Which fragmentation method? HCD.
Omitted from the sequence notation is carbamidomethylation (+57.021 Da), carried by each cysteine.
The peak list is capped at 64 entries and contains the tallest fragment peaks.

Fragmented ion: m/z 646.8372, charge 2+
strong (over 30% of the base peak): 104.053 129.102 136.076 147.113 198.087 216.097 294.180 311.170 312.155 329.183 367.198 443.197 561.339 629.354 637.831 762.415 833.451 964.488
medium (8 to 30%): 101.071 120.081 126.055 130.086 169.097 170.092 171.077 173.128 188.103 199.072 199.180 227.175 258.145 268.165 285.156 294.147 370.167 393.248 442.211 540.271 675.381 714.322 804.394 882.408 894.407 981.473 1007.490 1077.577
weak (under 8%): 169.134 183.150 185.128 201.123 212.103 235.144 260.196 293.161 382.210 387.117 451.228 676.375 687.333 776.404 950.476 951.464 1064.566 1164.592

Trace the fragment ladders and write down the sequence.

Precursor record: m/z 646.8372 | charge 2+ | neutral mass 1291.660 Da.

y ladder, read from the C-terminal end, beginning with water plus a proton (19.018):
y1 147.113: +128.095 = K
y2 294.180: +147.067 = F
y3 393.248: +99.068 = V
y5 561.339: +168.091 = maybe A + P; order not shown
y6 675.381: +114.042 = N
y7 762.415: +87.034 = S
y8 833.451: +71.036 = A
y9 964.488: +131.037 = M
y10 1077.577: +113.089 = L/I
Remainder from the last y ion to MH+: 215.09 = maybe N + T, or Q + S; order not shown

b ladder, read from the N-terminal end, beginning with a proton (1.007):
b2 216.097: +215.090 = maybe N + T, or Q + S; order not shown
b3 329.183: +113.086 = L/I

What the steps support is [215.090]LMASN[168.091]VFK; they leave the rest open. Mass does not tell L from I, so L stands for either.

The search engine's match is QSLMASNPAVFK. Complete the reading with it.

Gap 215.090 -> QS (215.091)
Gap 168.091 -> PA (168.090)
Calculated mass 1291.659 Da; observed 1291.660 Da.

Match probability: 99%
Identified fragments: 101.071 a1 | 104.053 Imm-M | 120.081 Imm-F | 129.102 y1-18 | 130.086 y1-17 | 147.113 y1 | 169.097 int(PA) | 173.128 int(SL-28) | 188.103 a2 | 198.087 b2-18 | 199.072 b2-17 | 201.123 int(SL) | 212.103 int(NP) | 216.097 b2 | 268.165 int(PAV) | 294.180 y2 | 311.170 b3-18 | 312.155 b3-17 | 329.183 b3 | 382.210 int(NPAV) | 393.248 y3 | 442.211 b4-18 | 443.197 b4-17 | 561.339 y5 | 637.831 p-18^2 | 675.381 y6 | 714.322 b7-18 | 762.415 y7 | 833.451 y8 | 882.408 b9-18 | 964.488 y9 | 981.473 b10-18 | 1077.577 y10